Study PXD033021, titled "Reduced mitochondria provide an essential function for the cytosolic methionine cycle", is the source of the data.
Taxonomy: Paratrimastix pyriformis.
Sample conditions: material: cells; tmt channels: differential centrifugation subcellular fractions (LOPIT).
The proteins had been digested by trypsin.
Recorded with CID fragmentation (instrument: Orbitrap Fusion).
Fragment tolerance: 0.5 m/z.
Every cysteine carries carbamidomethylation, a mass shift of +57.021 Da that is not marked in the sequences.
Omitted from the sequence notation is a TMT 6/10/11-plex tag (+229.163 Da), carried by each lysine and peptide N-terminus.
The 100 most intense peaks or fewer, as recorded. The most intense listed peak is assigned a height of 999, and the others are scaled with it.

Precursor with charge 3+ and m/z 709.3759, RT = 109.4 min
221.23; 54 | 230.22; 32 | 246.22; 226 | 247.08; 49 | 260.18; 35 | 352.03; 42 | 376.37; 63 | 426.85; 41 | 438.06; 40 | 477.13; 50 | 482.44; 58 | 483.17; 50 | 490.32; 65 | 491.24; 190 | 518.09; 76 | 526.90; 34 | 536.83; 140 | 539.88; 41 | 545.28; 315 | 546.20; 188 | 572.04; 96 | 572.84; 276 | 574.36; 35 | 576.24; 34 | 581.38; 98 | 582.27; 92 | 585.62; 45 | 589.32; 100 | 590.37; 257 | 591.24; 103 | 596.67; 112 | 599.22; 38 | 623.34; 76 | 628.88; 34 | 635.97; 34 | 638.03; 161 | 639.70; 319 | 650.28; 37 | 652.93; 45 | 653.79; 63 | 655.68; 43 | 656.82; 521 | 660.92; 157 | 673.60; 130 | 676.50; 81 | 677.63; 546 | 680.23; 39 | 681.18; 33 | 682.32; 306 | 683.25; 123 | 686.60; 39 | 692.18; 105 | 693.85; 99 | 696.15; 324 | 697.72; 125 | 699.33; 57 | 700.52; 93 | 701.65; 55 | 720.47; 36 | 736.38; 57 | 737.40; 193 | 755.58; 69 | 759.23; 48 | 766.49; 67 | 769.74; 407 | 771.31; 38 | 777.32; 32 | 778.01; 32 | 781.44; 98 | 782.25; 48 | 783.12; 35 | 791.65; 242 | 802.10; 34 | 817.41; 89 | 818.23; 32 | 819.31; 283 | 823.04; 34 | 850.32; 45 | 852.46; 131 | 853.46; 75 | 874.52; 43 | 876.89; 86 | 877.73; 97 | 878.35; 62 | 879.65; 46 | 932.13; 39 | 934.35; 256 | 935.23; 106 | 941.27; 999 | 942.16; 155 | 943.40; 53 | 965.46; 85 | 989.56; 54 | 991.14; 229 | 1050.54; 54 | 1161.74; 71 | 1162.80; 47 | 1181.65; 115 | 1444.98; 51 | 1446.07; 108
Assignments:
246.22,y2
545.28,y5
682.32,y6
781.44,y7
852.46,y8
965.46,y9
777.32,y15++
817.41,b5
874.52,b6
989.56,b7
1161.74,b9
581.38,b9++
638.03,b10++
673.60,b11++
1444.98,b12
791.65,b13++
941.27,b16++
676.50,a4
683.25,y6 iso1
782.25,y7 iso1
818.23,b5 iso1
853.46,y8 iso1
1162.80,b9 iso1
Candidates, best first:
1. LETMLGDTAIAVHPSDAR (prob. 99%)
Calculated monoisotopic mass: 2125.1040 Da; Precursor error: +0.9 ppm; Share of listed intensity explained: 30%; From protein: valine--tRNA ligase (PAPYR_5117, A0ABQ8UM49); Species: Paratrimastix pyriformis